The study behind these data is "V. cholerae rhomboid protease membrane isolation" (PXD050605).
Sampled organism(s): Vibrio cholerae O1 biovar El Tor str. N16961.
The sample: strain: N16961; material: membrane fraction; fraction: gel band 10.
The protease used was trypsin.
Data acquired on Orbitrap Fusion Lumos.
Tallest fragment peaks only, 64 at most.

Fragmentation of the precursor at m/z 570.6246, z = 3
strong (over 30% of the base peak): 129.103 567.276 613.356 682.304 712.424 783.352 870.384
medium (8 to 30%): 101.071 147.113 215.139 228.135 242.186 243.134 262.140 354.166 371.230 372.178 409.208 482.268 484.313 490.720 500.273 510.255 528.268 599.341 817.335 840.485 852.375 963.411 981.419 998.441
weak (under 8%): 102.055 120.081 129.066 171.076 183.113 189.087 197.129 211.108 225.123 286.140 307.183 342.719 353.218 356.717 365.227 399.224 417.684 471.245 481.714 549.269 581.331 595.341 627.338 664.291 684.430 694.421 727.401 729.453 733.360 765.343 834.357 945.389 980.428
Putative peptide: LKELEVQSTDGTFDK
Match probability: 0.99
Other possibilities: none in contention
Calculated monoisotopic mass: 1708.8519 Da
Matched intensity: 82%
Source protein: Small ribosomal subunit protein uS2 (rpsB, Q9KPV2)
Species: Vibrio cholerae
Peak labels:
- 147.11: y1
- 262.14: y2
- 409.21: y3
- 510.26: y4
- 567.28: y5
- 682.30: y6
- 783.35: y7
- 870.38: y8
- 998.44: y9
- 242.19: b2
- 371.23: b3
- 484.31: b4
- 613.36: b5
- 307.18: b5^2
- 712.42: b6
- 356.72: b6^2
- 840.49: b7
- 129.10: y1-H2O
- 664.29: y6-H2O
- 765.34: y7-H2O
- 852.38: y8-H2O
- 980.43: y9-H2O
- 981.42: y9-NH3
- 490.72: y9-H2O^2
- 353.22: b3-H2O
- 595.34: b5-H2O
- 694.42: b6-H2O
- 684.43: a6
- 171.08: internal-ST-H2O
- 189.09: internal-ST
- 215.14: internal-EL-CO
- 225.12: internal-EL-H2O
- 228.14: internal-VQ
- 243.13: internal-EL
- 354.17: internal-ELE-H2O
- 372.18: internal-ELE
- 471.25: internal-ELEV
- 500.27: internal-KELE
- 101.07: imm(Q)
- 102.06: imm(E)
- 120.08: imm(F)